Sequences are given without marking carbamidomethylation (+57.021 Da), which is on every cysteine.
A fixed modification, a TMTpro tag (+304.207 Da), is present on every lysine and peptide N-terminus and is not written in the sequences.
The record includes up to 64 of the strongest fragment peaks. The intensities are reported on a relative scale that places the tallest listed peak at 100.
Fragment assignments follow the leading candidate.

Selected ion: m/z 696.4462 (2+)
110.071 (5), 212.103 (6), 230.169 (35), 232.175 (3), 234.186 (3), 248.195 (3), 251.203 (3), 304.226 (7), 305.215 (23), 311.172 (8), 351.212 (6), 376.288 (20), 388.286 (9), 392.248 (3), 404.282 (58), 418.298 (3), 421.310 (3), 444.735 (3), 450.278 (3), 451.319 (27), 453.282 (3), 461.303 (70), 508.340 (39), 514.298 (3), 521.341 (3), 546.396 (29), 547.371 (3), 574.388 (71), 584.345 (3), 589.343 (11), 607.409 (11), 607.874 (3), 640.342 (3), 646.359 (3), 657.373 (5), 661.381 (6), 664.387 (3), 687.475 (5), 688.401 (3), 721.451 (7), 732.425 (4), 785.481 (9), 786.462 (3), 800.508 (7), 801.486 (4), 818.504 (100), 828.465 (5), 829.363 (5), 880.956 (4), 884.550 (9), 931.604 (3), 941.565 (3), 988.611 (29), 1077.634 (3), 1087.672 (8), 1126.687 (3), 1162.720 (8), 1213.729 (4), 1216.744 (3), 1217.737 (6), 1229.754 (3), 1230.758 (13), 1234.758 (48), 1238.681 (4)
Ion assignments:
  451.319 y1
  508.340 y2
  607.409 y3
  721.451 y4
  818.504 y5
  988.611 y7
  404.282 b1
  461.303 b2
  574.388 b3
  785.481 b5
  884.550 b6
  941.565 b7
  376.288 a1
  546.396 a3
  212.103 internal-PN
  311.172 internal-PNV
  305.215 cleaved tag
Peptide: VGLPNVGK, 99%
Modified residues: only the fixed ones
Formula: C51[13C]14H112N12[15N]4O16
Calculated monoisotopic mass: 1390.8793 Da
Precursor error: -1.1 ppm
Backbone bonds with an ion: 7 of 7
Specificity: one end was not made by the enzyme
Order not shown by the fragments: none

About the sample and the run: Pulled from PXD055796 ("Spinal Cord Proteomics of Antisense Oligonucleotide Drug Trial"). The sample derives from Homo sapiens. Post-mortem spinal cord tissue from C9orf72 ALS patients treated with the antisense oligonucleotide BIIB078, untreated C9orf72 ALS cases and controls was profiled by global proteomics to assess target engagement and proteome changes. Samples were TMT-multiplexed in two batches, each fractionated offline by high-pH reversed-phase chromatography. Sample details: run type: fraction series; material: spinal cord tissue; extract: high-pH reversed-phase peptide fraction; fraction: 24. Peptides were generated by digestion with trypsin. Tandem mass spectra were obtained on Orbitrap Astral by means of HCD fragmentation.